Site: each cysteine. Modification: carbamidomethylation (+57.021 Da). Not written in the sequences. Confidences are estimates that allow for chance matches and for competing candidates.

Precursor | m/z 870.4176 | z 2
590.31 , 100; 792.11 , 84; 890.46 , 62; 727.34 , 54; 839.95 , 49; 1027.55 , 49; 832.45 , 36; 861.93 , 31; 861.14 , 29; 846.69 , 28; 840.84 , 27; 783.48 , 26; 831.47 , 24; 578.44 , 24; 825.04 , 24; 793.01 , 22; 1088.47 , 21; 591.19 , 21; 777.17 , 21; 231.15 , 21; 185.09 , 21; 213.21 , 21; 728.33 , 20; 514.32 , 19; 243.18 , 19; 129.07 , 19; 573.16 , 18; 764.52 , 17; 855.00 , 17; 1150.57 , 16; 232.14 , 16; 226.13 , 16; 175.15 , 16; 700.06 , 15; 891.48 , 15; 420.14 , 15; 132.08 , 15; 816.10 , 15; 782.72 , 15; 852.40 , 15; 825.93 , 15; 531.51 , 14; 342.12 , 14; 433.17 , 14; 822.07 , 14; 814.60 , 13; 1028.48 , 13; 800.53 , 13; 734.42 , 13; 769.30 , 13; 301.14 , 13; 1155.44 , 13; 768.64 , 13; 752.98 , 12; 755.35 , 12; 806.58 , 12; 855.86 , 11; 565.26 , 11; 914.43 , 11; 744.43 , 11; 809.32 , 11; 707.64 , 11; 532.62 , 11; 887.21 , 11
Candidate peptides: {"VLEAGDKHYHPSCAR": "high"}
Bonds covered: 8 of 14; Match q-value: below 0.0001; Order not fixed by the main ion series: V1-L2, A4-D6, P11-A14
Peak assignments:
175.15,y1
213.21,b2
342.12,b3
514.32,y8²⁺
578.44,y9²⁺
590.31,y5
591.19,y5 13C
700.06,y12²⁺
727.34,y6
728.33,y6 13C
764.52,y13²⁺
832.45,b8-H2O
890.46,y7
891.48,y7 13C
1027.55,y8
1028.48,y8 13C
1150.57,b10
1155.44,y9

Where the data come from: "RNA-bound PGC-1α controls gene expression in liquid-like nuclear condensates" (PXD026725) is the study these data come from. The sample was prepared from Mus musculus. Proteolytic enzyme: trypsin. The fragment scans are low resolution (about ±0.5 m/z).